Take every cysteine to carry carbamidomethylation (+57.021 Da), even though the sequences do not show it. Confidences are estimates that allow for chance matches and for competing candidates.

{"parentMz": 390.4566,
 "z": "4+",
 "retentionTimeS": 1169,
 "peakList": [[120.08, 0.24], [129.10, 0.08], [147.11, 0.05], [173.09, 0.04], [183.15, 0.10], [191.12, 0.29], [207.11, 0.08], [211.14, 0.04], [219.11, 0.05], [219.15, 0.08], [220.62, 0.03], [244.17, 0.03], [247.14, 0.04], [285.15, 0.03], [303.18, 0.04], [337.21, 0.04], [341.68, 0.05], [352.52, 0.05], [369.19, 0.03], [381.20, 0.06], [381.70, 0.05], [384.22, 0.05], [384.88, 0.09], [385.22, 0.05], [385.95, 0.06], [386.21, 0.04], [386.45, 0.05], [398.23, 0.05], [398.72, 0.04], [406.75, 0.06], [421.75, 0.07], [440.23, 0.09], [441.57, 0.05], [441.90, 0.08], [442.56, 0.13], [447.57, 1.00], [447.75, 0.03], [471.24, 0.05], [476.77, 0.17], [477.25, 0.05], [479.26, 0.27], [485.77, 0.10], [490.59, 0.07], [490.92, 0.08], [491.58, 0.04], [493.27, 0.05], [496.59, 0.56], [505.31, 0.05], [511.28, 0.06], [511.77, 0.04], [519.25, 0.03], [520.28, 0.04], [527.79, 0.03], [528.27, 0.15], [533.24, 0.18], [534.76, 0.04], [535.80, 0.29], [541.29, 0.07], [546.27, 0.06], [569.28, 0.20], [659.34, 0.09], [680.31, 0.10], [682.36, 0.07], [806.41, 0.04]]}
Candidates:
* AFSRSSQLIEHQR (confidence 0.99)
Formula: C66H107N23O21
Share of listed intensity explained: 43%
Cleavages seen: 7 of 12
Measured neutral mass: 1557.797 Da
Order not fixed by the main ion series: S3-Q7, Q12-R13
Annotated peaks:
  120.08 F immonium
  191.12 a(2)+
  219.11 b(2)+
  220.62 y(3)++
  303.18 y(2)+
  341.68 y(5)++
  385.95 precursor-H2O++++
  386.21 precursor-H2O++++ 13C
  398.23 y(6)++
  440.23 y(3)+
  447.57 y(11)+++
  496.59 y(12)+++
  569.28 y(4)+
  682.36 y(5)+

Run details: How were the ions fragmented? By HCD. The peptides are synthetic standards.